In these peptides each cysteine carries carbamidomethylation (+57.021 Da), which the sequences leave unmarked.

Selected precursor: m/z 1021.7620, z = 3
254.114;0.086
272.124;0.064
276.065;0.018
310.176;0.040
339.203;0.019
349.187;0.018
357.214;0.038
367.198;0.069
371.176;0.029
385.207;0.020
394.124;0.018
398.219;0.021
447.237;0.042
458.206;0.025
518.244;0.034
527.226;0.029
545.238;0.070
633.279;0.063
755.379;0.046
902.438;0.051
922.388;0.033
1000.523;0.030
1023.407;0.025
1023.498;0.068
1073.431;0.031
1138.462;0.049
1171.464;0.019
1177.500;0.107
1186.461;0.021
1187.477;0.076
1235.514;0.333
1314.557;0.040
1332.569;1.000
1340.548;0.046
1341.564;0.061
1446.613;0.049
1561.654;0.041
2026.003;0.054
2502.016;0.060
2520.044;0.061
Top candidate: SPSICPLFCDYYNNPPSECEWHYK
Confidence in the match: 0.99
Mods: only the fixed ones; Chemical formula: C137H187N33O42S3; Precursor error: -1.0 ppm; Share of listed intensity explained: 78%; Backbone bonds with an ion: 13 of 23; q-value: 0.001; Protein: Uncharacterized protein muc5.2 (muc5.2, A0AB32TF33); Residues: 1132-1155; Order not shown by the fragments: S1-S3, P6-L7, C9-D10, Y11-N13, S17-E18, C19-W21, Y23-K24
What each peak is:
254.114	b3-H2O
272.124	b3
276.065	int CD
310.176	y2
357.214	a4
367.198	b4-H2O
371.176	int ICP
385.207	b4
447.237	y3
458.206	int PSIC
518.244	int CPLF
527.226	b5-H2O
545.238	b5
755.379	b7
902.438	b8
922.388	y6
1138.462	y8
1177.500	b10
1235.514	y9
1314.557	y10-H2O
1332.569	y10
1446.613	y11
2502.016	y19-NH3

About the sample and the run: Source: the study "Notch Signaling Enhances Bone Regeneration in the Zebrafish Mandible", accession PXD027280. This sample is of Danio rerio origin. Recorded for this sample: material: regenerating mandible tissue. enzyme=trypsin. Acquisition was done on Q Exactive HF. Processing: isotope clusters collapsed and converted to charge 1; other peaks left as measured.